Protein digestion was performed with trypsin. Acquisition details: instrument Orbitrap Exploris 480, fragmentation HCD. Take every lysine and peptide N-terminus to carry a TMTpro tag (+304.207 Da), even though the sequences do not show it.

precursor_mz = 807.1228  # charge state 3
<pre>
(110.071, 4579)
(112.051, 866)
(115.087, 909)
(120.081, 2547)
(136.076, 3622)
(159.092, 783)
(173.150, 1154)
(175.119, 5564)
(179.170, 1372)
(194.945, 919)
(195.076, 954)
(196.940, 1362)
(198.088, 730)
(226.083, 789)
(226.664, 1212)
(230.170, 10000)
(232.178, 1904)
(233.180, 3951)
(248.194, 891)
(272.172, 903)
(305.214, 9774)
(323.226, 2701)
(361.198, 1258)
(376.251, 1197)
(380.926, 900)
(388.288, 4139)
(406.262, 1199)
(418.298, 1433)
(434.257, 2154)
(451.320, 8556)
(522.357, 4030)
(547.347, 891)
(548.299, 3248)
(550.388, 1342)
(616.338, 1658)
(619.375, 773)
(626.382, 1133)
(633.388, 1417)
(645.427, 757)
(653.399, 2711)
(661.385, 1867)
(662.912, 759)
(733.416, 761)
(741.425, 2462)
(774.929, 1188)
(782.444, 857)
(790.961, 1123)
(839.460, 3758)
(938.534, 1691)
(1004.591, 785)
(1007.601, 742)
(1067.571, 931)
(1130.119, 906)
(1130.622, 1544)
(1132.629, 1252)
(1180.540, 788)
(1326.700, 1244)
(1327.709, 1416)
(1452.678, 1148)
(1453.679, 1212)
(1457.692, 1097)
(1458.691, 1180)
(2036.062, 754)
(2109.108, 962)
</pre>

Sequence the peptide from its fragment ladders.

Precursor m/z 807.1228 at 3+ works out to 2418.347 Da neutral mass.

With water plus a proton (19.018) as the starting point, the y ladder from the C-terminus reads:
y1 451.320: +432.302 = K(+304.21)
y2 522.357: +71.037 = A
y3 653.399: +131.042 = M
y4 782.444: +129.045 = E
y5 839.460: +57.016 = G
y6 938.534: +99.074 = V
y7 1067.571: +129.037 = E
y? 1326.700: +259.129 = maybe C + R; order not shown
Final y -> MH+: 1092.65 = a gap, not read here

Stepping through the b ions from the N-terminus, beginning from a proton (1.007):
b1 434.257: +433.250 = E with the terminal +304.21
b2 548.299: +114.042 = N
b3 661.385: +113.086 = L/I

b 661.385 plus y 1326.700 differs from the neutral mass plus two protons by 432.28 = K(+304.21)

From these steps alone: ENLK(259.129 Da)EVGEMAK. L = Leu or Ile.

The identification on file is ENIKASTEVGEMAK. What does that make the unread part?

AST weighs 259.117, for the gap of 259.129.
The peptide's calculated mass is 2418.361 Da.

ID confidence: almost certain
Annotated peaks: 451.320 is y1 | 522.357 is y2 | 653.399 is y3 | 782.444 is y4 | 839.460 is y5 | 938.534 is y6 | 1067.571 is y7 | 1326.700 is y10 | 434.257 is b1 | 548.299 is b2 | 661.385 is b3 | 547.347 is b4²⁺ | 626.382 is b6²⁺ | 741.425 is b8²⁺ | 790.961 is b9²⁺ | 406.262 is a1 | 633.388 is a3 | 305.214 is intact tag | 1327.709 is y10 isotope